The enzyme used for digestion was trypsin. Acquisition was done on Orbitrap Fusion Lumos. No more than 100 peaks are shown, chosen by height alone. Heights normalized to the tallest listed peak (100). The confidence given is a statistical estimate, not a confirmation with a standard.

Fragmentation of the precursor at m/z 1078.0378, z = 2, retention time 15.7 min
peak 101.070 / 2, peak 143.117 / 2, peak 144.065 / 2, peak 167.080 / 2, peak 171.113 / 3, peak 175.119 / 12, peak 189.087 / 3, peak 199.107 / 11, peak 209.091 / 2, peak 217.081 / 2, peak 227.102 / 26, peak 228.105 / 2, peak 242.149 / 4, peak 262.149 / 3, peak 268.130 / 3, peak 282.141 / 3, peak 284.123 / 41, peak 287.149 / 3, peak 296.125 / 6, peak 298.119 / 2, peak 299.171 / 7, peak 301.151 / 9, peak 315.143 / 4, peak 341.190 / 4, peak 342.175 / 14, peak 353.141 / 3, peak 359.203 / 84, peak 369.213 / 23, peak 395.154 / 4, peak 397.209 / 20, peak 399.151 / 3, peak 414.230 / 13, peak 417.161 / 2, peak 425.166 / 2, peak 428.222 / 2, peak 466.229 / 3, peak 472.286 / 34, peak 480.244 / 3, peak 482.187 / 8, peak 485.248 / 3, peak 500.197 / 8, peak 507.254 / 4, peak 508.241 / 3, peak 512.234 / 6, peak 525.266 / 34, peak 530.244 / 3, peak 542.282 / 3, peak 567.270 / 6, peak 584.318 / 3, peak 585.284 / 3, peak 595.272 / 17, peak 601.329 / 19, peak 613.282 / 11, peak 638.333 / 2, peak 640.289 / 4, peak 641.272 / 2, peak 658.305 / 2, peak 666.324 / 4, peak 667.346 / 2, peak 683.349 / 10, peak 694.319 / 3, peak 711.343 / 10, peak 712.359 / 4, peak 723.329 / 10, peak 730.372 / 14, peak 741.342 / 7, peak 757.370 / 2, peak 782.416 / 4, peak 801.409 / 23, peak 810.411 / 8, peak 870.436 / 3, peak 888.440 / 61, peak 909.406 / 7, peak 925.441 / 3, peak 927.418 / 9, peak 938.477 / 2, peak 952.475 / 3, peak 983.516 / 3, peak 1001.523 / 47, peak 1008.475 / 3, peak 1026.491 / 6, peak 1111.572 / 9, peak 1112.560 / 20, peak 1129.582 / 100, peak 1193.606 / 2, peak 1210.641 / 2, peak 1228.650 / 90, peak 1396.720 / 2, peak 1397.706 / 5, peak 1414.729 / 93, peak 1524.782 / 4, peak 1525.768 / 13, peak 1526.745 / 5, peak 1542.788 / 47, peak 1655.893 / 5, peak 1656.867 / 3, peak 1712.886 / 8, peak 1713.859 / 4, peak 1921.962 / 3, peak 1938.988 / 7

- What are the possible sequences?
  DTPEGLQWVQLSAEEIPSR (confidence 99%)

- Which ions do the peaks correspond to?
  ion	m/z
y1	175.119
y2	262.149
y3	359.203
y4	472.286
y5	601.329
y6	730.372
y7	801.409
y8	888.440
y9	1001.523
y10	1129.582
y11	1228.650
y12	1414.729
y13	1542.788
y15	1712.886
y17	1938.988
b2	217.081
b5	500.197
b6	613.282
b7	741.342
b8	927.418
b9	1026.491
y3-H2O	341.190
y3-NH3	342.175
y6-H2O	712.359
y8-H2O	870.436
y9-H2O	983.516
y10-H2O	1111.572
y10-NH3	1112.560
y11-H2O	1210.641
y12-H2O	1396.720
y12-NH3	1397.706
y13-H2O	1524.782
y13-NH3	1525.768
y17-NH3	1921.962
b3-H2O	296.125
b4-H2O	425.166
b5-H2O	482.187
b6-H2O	595.272
b7-H2O	723.329
b8-H2O	909.406
b9-H2O	1008.475
a2	189.087
a6	585.284
int(GL-CO)	143.117
int(GL)	171.113
int(TP)	199.107
int(PE-H2O)	209.091
int(PE)	227.102
int(LQ)	242.149
int(PEG)	284.123
int(QW-CO)	287.149
int(GLQ)	299.171
int(QW)	315.143
int(PEGL)	397.209
int(SAEE)	417.161
int(GLQW)	485.248
int(PEGLQ)	525.266
int(PEGLQW)	711.343
immonium Q	101.070
int(PE) isotope	228.105

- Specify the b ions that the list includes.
  b2, b5, b6, b7, b8 and b9.